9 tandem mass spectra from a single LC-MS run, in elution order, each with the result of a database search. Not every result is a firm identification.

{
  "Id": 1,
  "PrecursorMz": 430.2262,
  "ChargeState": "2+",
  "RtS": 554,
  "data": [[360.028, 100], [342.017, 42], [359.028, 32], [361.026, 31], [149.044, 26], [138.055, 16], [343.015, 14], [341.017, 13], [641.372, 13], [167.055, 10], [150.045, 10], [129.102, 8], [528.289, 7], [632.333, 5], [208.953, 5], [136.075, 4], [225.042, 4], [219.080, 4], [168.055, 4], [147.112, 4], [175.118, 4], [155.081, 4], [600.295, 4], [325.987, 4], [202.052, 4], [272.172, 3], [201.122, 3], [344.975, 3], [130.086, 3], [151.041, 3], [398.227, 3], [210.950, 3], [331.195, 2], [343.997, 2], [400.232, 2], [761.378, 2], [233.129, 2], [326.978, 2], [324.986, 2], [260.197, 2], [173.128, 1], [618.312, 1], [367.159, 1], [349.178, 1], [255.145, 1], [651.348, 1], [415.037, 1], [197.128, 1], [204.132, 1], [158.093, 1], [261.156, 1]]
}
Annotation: y5 = 641.37 | y4 = 528.29 | b2 = 219.08 | y1 = 175.12 | b2-CH4SO = 155.08 | y2 = 272.17 | precursor-CH4SO++ = 398.23 | y3 = 400.23 | y2-NH3 = 255.15 | y1-NH3 = 158.09
First choice: AM[+15.9949]IQQPR
Certainty: high, 90%

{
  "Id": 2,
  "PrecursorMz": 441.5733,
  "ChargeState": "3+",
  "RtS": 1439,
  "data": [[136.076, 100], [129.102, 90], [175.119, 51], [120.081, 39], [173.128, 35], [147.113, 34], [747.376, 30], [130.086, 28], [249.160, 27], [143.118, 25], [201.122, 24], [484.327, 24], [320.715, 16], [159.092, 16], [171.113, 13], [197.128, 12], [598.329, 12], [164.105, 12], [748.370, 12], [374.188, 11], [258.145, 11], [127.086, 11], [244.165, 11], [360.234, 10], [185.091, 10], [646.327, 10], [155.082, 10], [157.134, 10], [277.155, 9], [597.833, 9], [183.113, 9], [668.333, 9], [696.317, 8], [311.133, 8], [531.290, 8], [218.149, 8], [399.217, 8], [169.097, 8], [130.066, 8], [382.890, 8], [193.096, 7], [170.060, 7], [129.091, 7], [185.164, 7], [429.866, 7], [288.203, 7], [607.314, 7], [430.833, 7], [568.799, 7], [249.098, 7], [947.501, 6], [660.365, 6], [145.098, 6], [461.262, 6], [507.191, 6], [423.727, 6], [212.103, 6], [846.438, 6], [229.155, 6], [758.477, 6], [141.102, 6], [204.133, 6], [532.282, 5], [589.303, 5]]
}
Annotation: imm. Y = 136.08 | y1 = 175.12 | y7 = 747.38 | a2 = 249.16 | y7++ = 374.19 | internal VTG = 258.15 | y3 = 360.23 | y6 = 646.33 | b2 = 277.16 | y9 = 947.50 | y8++ = 423.73 | y8 = 846.44 | y5 = 589.30
First choice: YLVTVTGNDGKR
Certainty: very high, 99%

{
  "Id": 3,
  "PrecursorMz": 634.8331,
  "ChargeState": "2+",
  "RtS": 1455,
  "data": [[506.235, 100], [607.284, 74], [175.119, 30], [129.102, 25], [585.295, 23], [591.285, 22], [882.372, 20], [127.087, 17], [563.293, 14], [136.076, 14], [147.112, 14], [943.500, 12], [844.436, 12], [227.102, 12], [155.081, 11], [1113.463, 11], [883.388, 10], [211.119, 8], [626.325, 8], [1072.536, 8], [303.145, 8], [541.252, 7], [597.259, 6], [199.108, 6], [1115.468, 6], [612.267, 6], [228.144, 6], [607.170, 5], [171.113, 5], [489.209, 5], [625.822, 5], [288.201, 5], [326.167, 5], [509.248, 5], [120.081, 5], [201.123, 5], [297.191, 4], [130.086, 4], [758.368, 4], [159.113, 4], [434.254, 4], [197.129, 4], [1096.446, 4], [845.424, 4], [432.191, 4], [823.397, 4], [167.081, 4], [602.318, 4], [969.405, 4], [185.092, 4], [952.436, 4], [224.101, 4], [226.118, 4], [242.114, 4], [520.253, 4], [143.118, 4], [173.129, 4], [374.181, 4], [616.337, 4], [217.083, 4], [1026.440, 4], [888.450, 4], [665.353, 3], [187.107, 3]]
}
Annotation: y1 = 175.12 | y10++ = 585.30 | y8 = 943.50 | y7 = 844.44 | precursor-NH3++ = 626.33 | y9 = 1072.54 | precursor-H2O++ = 625.82 | y2 = 288.20 | b3 = 326.17 | b2 = 197.13 | y5 = 602.32
First choice: VPEVNQQGEIR
Certainty: very high, 99%

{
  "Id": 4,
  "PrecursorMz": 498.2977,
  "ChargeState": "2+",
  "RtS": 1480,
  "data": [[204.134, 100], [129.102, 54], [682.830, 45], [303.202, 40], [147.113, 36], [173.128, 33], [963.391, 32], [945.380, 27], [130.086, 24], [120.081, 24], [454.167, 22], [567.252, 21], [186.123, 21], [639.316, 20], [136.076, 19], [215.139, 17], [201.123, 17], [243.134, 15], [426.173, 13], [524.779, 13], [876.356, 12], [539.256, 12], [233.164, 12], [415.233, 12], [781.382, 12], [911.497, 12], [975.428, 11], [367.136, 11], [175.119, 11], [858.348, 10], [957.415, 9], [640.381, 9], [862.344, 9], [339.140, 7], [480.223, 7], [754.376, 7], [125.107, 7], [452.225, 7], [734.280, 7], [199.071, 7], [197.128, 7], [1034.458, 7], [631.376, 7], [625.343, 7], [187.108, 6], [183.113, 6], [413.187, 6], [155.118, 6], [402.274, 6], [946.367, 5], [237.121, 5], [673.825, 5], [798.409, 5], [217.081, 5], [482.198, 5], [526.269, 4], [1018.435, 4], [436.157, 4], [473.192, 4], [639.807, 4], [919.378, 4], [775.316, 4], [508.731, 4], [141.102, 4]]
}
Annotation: y1-H2O = 129.10 | y1 = 147.11 | y1-NH3 = 130.09 | a2 = 215.14 | b2 = 243.13 | y4 = 415.23 | y6 = 640.38
First choice: LEIPKPGNK
Certainty: high, 90%

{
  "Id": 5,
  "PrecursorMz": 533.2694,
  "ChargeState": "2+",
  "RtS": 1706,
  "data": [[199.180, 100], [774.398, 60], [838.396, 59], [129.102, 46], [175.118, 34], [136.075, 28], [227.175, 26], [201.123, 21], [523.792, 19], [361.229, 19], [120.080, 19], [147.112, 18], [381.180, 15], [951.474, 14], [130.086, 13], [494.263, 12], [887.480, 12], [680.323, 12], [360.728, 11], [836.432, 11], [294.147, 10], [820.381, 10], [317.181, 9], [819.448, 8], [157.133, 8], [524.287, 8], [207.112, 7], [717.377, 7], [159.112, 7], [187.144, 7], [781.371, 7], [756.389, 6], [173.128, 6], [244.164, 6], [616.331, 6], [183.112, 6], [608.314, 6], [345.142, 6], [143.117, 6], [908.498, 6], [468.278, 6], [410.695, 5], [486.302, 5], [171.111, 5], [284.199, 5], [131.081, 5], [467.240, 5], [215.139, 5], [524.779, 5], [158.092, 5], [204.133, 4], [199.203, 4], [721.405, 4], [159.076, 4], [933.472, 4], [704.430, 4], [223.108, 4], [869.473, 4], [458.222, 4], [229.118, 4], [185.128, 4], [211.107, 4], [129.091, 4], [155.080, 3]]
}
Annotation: y1 = 175.12 | imm. F = 120.08 | y4 = 494.26 | y7 = 836.43 | b7 = 820.38 | y5 = 608.31 | b3 = 345.14 | y1-NH3 = 158.09 | y6 = 721.41 | b4 = 458.22
First choice: TQDLNFTAR
Certainty: moderate, 80%

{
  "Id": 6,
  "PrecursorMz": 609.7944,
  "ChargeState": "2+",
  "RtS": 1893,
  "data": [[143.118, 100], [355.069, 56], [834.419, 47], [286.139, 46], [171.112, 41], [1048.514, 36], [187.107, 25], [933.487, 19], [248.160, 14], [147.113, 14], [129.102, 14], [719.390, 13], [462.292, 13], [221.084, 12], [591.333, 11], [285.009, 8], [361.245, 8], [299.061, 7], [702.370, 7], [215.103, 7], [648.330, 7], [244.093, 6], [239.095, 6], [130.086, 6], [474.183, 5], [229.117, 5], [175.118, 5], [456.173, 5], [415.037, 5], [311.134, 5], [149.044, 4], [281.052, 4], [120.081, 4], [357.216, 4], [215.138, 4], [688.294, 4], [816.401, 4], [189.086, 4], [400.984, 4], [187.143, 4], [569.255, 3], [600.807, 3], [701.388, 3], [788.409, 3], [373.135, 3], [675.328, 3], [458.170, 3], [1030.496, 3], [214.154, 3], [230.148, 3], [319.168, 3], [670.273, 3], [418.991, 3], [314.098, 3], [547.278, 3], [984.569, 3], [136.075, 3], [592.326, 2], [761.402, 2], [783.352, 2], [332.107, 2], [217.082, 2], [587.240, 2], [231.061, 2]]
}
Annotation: y6 = 648.33 | y1 = 175.12 | b3 = 311.13 | b4 = 458.17 | y3 = 319.17 | y5 = 547.28 | y7 = 761.40
First choice: [-17.0265]-QAQM[+15.9949]ITEVSGR
Certainty: high, 90%

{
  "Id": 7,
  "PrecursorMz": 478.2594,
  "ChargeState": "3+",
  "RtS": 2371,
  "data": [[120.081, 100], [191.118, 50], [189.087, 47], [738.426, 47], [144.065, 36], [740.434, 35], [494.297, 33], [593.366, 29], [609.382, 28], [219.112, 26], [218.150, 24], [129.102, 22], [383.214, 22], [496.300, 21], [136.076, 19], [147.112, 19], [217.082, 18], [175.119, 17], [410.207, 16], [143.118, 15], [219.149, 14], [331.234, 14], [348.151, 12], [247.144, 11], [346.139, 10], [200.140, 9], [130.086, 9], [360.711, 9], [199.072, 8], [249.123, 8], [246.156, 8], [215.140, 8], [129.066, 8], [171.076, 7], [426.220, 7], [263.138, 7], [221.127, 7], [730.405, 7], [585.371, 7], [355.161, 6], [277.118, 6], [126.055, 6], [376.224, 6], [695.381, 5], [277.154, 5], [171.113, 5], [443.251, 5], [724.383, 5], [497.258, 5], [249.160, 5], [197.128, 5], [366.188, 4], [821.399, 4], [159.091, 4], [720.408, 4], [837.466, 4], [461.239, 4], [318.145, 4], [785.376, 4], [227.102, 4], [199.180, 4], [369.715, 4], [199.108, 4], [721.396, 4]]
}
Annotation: y1 = 175.12 | b2 = 129.07 | y3 = 426.22 | b4 = 355.16 | y6 = 724.38 | y4 = 497.26 | y7 = 837.47
First choice: GAPEQILNLAHNR
Certainty: high, 90%

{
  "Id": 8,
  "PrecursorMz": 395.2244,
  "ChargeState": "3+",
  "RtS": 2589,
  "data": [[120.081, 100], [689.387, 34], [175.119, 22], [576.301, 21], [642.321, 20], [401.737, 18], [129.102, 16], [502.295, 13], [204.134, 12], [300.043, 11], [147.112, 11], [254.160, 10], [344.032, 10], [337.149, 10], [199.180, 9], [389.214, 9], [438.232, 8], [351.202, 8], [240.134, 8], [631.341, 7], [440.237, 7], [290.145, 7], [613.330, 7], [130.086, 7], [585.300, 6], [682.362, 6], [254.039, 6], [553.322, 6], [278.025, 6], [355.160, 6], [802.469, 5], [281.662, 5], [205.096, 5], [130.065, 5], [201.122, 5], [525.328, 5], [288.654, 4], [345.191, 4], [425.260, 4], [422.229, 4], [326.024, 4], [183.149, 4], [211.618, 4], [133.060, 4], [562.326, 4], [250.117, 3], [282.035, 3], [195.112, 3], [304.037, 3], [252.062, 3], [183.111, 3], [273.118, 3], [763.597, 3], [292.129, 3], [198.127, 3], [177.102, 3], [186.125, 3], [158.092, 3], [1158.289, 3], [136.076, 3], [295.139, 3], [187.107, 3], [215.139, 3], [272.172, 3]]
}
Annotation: y1 = 175.12 | y4 = 502.30 | b2 = 254.16 | y3 = 389.21 | y5 = 631.34 | b3 = 440.24 | y2 = 290.15 | y5-H2O = 613.33 | b5 = 682.36 | b4 = 553.32 | a4 = 525.33 | b3-H2O = 422.23 | b3-H2O++ = 211.62 | y3++ = 195.11 | y2-NH3 = 273.12 | y1-NH3 = 158.09
First choice: RPWLELVDR
Certainty: very high, 99%
Probably co-isolated: FGFSFGK/2 at m/z 395.20, with y1 = 147.11 | y2 = 204.13 | b2 = 205.10 | y3 = 351.20 | y4 = 438.23 | y5 = 585.30 | y6 = 642.32

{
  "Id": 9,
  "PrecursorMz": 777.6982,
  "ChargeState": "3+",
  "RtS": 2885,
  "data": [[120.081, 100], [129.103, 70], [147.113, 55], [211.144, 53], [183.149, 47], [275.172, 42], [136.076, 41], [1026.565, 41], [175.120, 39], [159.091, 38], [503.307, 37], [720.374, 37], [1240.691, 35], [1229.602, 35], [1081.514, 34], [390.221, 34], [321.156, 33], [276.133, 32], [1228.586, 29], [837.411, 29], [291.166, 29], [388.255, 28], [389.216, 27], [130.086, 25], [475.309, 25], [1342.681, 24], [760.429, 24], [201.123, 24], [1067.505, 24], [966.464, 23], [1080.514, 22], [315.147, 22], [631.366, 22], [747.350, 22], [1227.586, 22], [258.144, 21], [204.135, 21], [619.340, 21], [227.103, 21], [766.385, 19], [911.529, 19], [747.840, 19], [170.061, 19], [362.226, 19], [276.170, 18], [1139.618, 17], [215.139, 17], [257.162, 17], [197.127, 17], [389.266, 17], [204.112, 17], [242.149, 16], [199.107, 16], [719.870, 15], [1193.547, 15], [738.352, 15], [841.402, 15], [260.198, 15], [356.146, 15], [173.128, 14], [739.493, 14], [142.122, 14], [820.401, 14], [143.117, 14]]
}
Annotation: imm. F = 120.08 | y1-H2O = 129.10 | y1 = 147.11 | y8 = 837.41 | y3 = 291.17 | internal VAFA = 389.22 | y1-NH3 = 130.09 | y10 = 1067.51 | y9 = 966.46 | y14++ = 747.35 | y5-NH3++ = 258.14 | y2 = 204.14 | y6 = 619.34 | y7 = 766.39 | b12 = 1193.55 | y14-H2O++ = 738.35 | internal PEE = 356.15 | b9-H2O = 820.40
First choice: GSGFVAFATPEEATEAM[+15.9949]SQLSGK
Certainty: high, 90%

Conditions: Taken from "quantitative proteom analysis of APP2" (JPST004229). The sample was obtained from Arabidopsis thaliana. The study examines how Rubisco large subunit (RbcL) in Arabidopsis is processed at its N-terminus by chloroplast aminopeptidases (MetAP1C, AMPP2) and the acetyltransferase GNAT7. It asks how disrupting this pathway affects Rubisco assembly, stimulation and stability. This dataset is a quantitative proteome analysis related to AMPP2. Enzyme: trypsin. Measured on Orbitrap Exploris 480 (HCD).